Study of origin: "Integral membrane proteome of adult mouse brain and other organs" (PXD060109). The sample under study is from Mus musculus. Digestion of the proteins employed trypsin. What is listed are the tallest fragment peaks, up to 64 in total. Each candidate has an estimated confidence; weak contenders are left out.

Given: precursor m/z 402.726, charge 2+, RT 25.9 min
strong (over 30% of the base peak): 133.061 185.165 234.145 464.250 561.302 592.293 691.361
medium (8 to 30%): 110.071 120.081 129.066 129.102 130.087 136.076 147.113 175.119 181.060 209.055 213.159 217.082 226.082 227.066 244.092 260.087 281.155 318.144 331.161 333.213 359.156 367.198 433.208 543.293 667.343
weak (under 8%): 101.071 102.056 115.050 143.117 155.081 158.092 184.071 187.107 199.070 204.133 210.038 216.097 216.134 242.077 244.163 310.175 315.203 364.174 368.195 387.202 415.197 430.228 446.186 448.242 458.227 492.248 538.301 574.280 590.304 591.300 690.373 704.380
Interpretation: IVGSDVSK
How sure: 99%
Other contenders: -
Modified residues: none
Bonds covered: 6 of 7
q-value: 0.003
From protein: Sodium/potassium-transporting ATPase subunit alpha-1 (Atp1a1, Q8VDN2)
Residues: 736-743
Species: Mus musculus
Precursor neutral mass: 803.437 Da
Cleavage: one end was not made by the enzyme
Explained peaks:
- 147.113: y1
- 234.145: y2
- 333.213: y3
- 448.242: y4
- 592.293: y6
- 691.361: y7
- 213.159: b2
- 129.102: y1-H2O
- 130.087: y1-NH3
- 216.134: y2-H2O
- 315.203: y3-H2O
- 430.228: y4-H2O
- 574.280: y6-H2O
- 185.165: a2
- 242.077: int(GSD-H2O)
- 260.087: int(GSD)
- 359.156: int(VGSD)